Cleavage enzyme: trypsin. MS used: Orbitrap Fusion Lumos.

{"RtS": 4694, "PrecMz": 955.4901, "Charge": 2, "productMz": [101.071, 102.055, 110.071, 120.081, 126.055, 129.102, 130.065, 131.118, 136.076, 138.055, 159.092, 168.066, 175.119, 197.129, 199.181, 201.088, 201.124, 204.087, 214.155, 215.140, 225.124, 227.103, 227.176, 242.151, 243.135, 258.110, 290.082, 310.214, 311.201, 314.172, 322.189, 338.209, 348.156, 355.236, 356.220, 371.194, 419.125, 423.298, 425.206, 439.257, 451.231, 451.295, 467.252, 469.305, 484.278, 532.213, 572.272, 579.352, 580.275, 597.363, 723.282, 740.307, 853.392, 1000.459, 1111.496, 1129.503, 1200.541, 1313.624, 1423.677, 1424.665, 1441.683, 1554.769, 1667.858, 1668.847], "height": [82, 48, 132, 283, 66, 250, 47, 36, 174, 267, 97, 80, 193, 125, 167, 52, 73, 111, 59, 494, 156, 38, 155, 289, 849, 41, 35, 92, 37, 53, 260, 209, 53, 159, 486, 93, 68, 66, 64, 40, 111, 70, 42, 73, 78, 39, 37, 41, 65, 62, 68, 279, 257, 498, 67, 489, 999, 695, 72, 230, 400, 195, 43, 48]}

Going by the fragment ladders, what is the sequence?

The 2+ precursor ion, m/z 955.4901, has neutral mass 1908.966 Da.

From a start of water plus a proton (19.018), the y ions read from the C-terminal end:
y1 175.119: +156.101 = R
y2 322.189: +147.070 = F
y3 451.231: +129.042 = E
y4 580.275: +129.044 = E
y5 740.307: +160.032 = C(+57.02)
y6 853.392: +113.085 = L/I
y7 1000.459: +147.067 = F
y8 1129.503: +129.044 = E
y9 1200.541: +71.038 = A
y10 1313.624: +113.083 = L/I
y11 1441.683: +128.059 = Q
y12 1554.769: +113.086 = L/I
y13 1667.858: +113.089 = L/I
Mass difference, last y ion to MH+: 242.11 = a gap (could be E + L/I, or N + Q, in either order)

b ladder, starting at 1.007 for a proton, read from the N-terminus:
b2 243.135: +242.128 = a gap (could be E + L/I, or K + N, in either order)
b3 356.220: +113.085 = L/I
b4 469.305: +113.085 = L/I
b5 597.363: +128.058 = Q

What the steps support is [242.128]LLQLAEFLC[+57.0215]EEFR; they leave the rest open. Mass does not tell L from I, so L stands for either.

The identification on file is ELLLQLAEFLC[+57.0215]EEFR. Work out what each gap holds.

EL accounts for the 242.128 gap (calc. 242.127).
The peptide's calculated mass is 1908.966 Da.

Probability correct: 0.99
Annotated peaks:
101.071  imm(Q)
102.055  a1
120.081  imm(F)
175.119  y1
199.181  LL-28 internal
201.088  AE internal
214.155  LQ-28 internal
215.140  a2
225.124  b2-18
227.176  LL internal
242.151  LQ internal
243.135  b2
290.082  C[+57.0215]E internal
314.172  LAE internal
322.189  y2
338.209  b3-18
348.156  AEF internal
355.236  LLQ internal
356.220  b3
419.125  C[+57.0215]EE internal
451.231  y3
451.295  b4-18
469.305  b4
532.213  LC[+57.0215]EE internal
579.352  b5-18
580.275  y4
597.363  b5
723.282  y5-17
740.307  y5
853.392  y6
1000.459  y7
1111.496  y8-18
1129.503  y8
1200.541  y9
1313.624  y10
1423.677  y11-18
1424.665  y11-17
1441.683  y11
1554.769  y12
1667.858  y13
1668.847  y13 13C